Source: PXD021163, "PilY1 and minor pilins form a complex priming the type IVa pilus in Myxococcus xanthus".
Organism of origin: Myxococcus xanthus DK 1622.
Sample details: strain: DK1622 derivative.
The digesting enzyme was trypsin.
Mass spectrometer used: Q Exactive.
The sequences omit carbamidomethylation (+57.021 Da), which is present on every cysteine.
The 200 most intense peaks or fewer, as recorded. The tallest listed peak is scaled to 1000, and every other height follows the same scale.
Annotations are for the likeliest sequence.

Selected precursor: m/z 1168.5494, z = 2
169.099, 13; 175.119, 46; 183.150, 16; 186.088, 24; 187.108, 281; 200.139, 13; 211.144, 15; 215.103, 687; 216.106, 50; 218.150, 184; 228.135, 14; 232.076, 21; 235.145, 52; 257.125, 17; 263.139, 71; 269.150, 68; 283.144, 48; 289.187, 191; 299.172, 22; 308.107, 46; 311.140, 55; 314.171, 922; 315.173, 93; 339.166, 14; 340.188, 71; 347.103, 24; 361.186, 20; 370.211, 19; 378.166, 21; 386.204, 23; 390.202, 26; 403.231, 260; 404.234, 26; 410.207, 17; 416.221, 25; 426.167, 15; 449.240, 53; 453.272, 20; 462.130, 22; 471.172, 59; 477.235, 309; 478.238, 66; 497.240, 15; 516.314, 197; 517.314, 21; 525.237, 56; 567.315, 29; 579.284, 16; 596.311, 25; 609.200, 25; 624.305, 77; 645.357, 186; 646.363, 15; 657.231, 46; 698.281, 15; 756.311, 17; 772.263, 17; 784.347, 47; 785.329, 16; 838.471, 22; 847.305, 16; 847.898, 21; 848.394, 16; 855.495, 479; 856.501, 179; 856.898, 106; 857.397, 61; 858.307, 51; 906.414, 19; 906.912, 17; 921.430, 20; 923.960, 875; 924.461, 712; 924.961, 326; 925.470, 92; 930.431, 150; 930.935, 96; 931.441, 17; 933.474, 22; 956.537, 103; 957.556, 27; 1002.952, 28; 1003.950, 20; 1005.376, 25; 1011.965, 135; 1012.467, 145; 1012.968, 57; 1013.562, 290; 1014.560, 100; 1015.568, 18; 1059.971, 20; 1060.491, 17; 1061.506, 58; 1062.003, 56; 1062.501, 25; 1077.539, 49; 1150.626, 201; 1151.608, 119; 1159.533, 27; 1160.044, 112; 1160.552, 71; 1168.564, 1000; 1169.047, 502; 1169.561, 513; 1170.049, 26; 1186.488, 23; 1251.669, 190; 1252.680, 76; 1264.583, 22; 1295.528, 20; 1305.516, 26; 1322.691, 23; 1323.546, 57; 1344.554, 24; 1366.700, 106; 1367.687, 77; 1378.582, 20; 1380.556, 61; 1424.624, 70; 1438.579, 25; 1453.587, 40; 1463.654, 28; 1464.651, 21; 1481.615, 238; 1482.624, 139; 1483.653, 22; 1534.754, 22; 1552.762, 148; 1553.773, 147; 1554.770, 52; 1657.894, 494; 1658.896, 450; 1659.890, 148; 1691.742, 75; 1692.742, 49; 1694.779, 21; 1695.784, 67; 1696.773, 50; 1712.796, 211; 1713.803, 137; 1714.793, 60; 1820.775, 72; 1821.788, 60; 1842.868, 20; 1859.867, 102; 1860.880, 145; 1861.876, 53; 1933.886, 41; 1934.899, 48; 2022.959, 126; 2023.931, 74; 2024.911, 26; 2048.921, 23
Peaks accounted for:
- y2, 218.15
- y3, 289.19
- y4, 403.23
- y5, 516.31
- y6, 645.36
- y8, 855.50
- y9, 956.54
- y10, 1013.56
- y11, 1150.63
- y12, 1251.67
- y13, 1366.70
- y15, 1552.76
- y16, 1712.80
- y16 2+, 856.90
- y17, 1859.87
- y17 2+, 930.43
- y18 2+, 1011.97
- y19 2+, 1061.51
- b2, 215.10
- b3, 314.17
- b4, 477.24
- b5, 624.31
- b11, 1323.55
- b12, 1380.56
- b13, 1481.62
- b15, 1691.74
- b16, 1820.78
- b17, 1933.89
- b19 2+, 1059.97
- y2-H2O, 200.14
- y4-NH3, 386.20
- y8-NH3, 838.47
- y15-H2O, 1534.75
- y16-H2O, 1694.78
- y16-NH3, 1695.78
- y16-H2O 2+, 847.90
- y17-H2O 2+, 921.43
- y18-H2O 2+, 1002.95
- b11-H2O, 1305.52
- a2, 187.11
- a4, 449.24
- a5, 596.31
- prec-H2O 2+, 1159.53
- prec-NH3 2+, 1160.04
- internal PI-CO, 183.15
- internal NA, 186.09
- internal PI, 211.14
- internal LN, 228.14
- internal CA, 232.08
- internal VY-CO, 235.15
- internal NAA, 257.13
- internal VY, 263.14
- internal YF-CO, 283.14
- internal LNA, 299.17
- internal FC, 308.11
- internal YF, 311.14
- internal PIE, 340.19
- internal CAD, 347.10
- internal LNAA, 370.21
- internal VYF, 410.21
- internal PIEL, 453.27
- internal CADD, 462.13
- internal YFC, 471.17
- internal PIELN, 567.32
- b2 iso1, 216.11
- b3 iso1, 315.17
- y4 iso1, 404.23
- b4 iso1, 478.24
- y5 iso1, 517.31
- y6 iso1, 646.36
- y16-H2O 2+ iso1, 848.39
- y8 iso1, 856.50
- y16 2+ iso1, 857.40
- y17 2+ iso1, 930.94
- y17 2+ iso2, 931.44
- y18 2+ iso1, 1012.47
- y18 2+ iso2, 1012.97
- y10 iso1, 1014.56
- y10 iso2, 1015.57
- y19 2+ iso1, 1062.00
- y19 2+ iso2, 1062.50
- prec-NH3 2+ iso1, 1160.55
- y12 iso1, 1252.68
- b13 iso1, 1482.62
- y15 iso1, 1553.77
- y15 iso2, 1554.77
- b15 iso1, 1692.74
- y16-NH3 iso1, 1696.77
- y16 iso1, 1713.80
- y16 iso2, 1714.79
- b16 iso1, 1821.79
- y17 iso1, 1860.88
- y17 iso2, 1861.88
- b17 iso1, 1934.90
Best match: DVVYFCADDTHGTPIELNAAK, probability 99%
Modifications: only the fixed ones
Formula: C102H154N26O35S
Calculated mass: 2335.0791 Da
Matched intensity: 58%
Bonds covered: 16 of 20
From protein: Methionine--tRNA ligase (metG, Q1D8K2)
Species: Myxococcus xanthus